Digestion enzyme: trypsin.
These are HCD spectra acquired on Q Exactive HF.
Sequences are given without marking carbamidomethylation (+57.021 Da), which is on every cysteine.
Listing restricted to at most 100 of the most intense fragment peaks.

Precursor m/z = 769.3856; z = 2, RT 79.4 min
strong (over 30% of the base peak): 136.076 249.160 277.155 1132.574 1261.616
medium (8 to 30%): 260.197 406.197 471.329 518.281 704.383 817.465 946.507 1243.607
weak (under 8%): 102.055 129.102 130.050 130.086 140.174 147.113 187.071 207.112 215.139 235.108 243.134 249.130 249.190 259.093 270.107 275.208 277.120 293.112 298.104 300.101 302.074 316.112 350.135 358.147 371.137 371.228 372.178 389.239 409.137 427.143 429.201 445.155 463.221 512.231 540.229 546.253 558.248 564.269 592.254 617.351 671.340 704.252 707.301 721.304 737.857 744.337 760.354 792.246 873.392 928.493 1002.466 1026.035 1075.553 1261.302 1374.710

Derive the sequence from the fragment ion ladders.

Precursor: m/z 769.3856; charge: 2+; neutral mass: 1536.757 Da.

y ladder (C-terminus first), start = water + proton (19.018):
y1 147.113: +128.095 = K
y2 260.197: +113.084 = L/I
y3 389.239: +129.042 = E
y4 518.281: +129.042 = E
y5 617.351: +99.070 = V
y6 704.383: +87.032 = S
y7 817.465: +113.082 = L/I
y8 946.507: +129.042 = E
y9 1075.553: +129.046 = E
y10 1132.574: +57.021 = G
y11 1261.616: +129.042 = E
y12 1374.710: +113.094 = L/I
From the end of the y ladder to the whole peptide (MH+): 163.05 = Y

b ladder (N-terminus first), start = proton (1.007):
b2 277.155: +276.148 = perhaps L/I + Y (order unknown)
b3 406.197: +129.042 = E
b4 463.221: +57.024 = G
b6 721.304: +258.083 = possibly E + E

Spectrum assigned to YLEGEEISVEELK (calc. 1536.756 Da). Caveat: nothing in these steps tells L from I.

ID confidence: very strong
Explained peaks: 102.06 is imm(E); 129.10 is y(1)-H2O; 130.09 is y(1)-NH3; 136.08 is imm(Y); 147.11 is y(1); 187.07 is int. EG; 215.14 is int. LE-CO; 243.13 is int. LE; 249.16 is a(2); 259.09 is int. EE; 260.20 is y(2); 277.16 is b(2); 298.10 is int. EGE-H2O; 316.11 is int. EGE; 371.23 is y(3)-H2O; 372.18 is int. EEI; 389.24 is y(3); 406.20 is b(3); 429.20 is int. LEGE; 445.16 is int. EGEE; 463.22 is b(4); 518.28 is y(4); 617.35 is y(5); 704.38 is y(6); 721.30 is b(6); 817.47 is y(7); 928.49 is y(8)-H2O; 946.51 is y(8); 1075.55 is y(9); 1132.57 is y(10); 1243.61 is y(11)-H2O; 1261.62 is y(11); 1374.71 is y(12)